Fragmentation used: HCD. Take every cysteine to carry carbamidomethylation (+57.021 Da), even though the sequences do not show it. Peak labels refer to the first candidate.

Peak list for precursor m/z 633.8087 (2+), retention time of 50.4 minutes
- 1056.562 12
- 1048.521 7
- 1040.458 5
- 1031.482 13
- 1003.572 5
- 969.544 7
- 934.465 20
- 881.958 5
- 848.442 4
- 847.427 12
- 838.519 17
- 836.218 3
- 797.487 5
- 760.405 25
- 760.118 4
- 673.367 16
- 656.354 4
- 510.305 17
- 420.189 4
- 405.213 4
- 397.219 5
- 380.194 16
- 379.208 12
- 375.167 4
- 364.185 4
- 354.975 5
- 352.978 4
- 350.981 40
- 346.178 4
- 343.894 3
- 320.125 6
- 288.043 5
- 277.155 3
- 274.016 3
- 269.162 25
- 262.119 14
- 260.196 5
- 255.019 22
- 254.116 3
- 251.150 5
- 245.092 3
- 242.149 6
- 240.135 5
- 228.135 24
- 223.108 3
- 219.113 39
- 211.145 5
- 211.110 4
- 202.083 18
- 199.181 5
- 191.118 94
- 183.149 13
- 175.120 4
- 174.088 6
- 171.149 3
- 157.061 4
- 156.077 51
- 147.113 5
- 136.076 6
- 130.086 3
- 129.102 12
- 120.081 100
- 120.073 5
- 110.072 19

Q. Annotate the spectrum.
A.
- 156.08: y1
- 269.16: y2
- 397.22: y3
- 510.31: y4
- 673.37: y5
- 760.41: y6
- 847.43: y7
- 934.47: y8
- 219.11: b2
- 420.19: b4
- 251.15: y2-H2O
- 379.21: y3-H2O
- 380.19: y3-NH3
- 1031.48: y9-NH3
- 191.12: a2
- 174.09: int(NS-CO)
- 202.08: int(NS)
- 242.15: int(LQ)
- 262.12: int(FN)
- 277.16: int(YL)
- 346.18: int(SYL-H2O)
- 364.19: int(SYL)
- 405.21: int(YLQ)
- 110.07: immonium H
- 120.08: immonium F
- 136.08: immonium Y

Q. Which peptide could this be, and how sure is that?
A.
1) AFNSSSYLQLH	confident, 99%